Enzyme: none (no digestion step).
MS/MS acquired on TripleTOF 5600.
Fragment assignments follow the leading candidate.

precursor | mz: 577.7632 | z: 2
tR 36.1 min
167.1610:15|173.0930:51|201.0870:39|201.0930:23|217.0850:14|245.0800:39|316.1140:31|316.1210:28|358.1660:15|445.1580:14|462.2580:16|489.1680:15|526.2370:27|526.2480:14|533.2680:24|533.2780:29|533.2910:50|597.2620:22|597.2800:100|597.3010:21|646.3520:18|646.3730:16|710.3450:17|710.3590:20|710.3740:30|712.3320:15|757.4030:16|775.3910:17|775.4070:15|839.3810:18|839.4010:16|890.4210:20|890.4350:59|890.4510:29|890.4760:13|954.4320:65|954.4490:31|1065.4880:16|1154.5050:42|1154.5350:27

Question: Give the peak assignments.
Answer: y5 at 597.2800 | y8 at 954.4320 | y8-CH4SO at 890.4350 | a2 at 173.0930 | b2 at 201.0870 | b3 at 316.1140 | y6 at 710.3590 | y7 at 839.4010 | y7-CH4SO at 775.4070 | b4 at 445.1580 | y4 at 526.2480

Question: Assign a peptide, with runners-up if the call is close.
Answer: AEDELAM[Oxidation]RGF (prob. 99%)

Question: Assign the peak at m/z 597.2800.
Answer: The signal at m/z 597.2800 corresponds to y5, namely the last 5 residues (AMRGF), charge 1+.